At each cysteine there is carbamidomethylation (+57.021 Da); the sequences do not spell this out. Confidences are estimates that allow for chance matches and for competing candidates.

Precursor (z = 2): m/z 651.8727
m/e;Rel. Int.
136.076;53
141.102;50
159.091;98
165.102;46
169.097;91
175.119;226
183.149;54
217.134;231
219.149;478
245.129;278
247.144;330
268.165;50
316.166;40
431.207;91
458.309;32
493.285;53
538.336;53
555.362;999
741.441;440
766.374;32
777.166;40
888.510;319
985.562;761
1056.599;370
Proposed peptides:
* FVAPFWPAVIR (confident)
Modified residues: none
Formula: C67H95N15O12
Monoisotopic mass: 1301.7285 Da
Error: +1.8 ppm
Bonds covered: 7 of 10
Neutral mass: 1301.731 Da
Order taken from the database: F1-V2, A8-I10
Peak labels: 141.102: internal AP-CO, 159.091: Imm-W, 169.097: internal AP, 175.119: y1, 217.134: internal PF-CO, 219.149: a2, 245.129: internal PF, 247.144: b2, 268.165: internal VAP, 316.166: internal APF, 431.207: internal PFW, 458.309: y4, 493.285: y8²⁺, 538.336: y5-NH3, 555.362: y5, 741.441: y6, 888.510: y7, 985.562: y8, 1056.599: y9

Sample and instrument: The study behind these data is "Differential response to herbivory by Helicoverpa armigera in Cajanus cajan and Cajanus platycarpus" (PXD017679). The sample was obtained from Cajanus cajan. Leaf proteomes of pod borer susceptible Cajanus cajan and resistant wild relative Cajanus platycarpus are compared after Helicoverpa armigera herbivory. The design likely includes control and herbivore-fed leaves at time points such as 96 h. Sample conditions: material: leaf. The digestion used trypsin. Instrument: Q Exactive HF.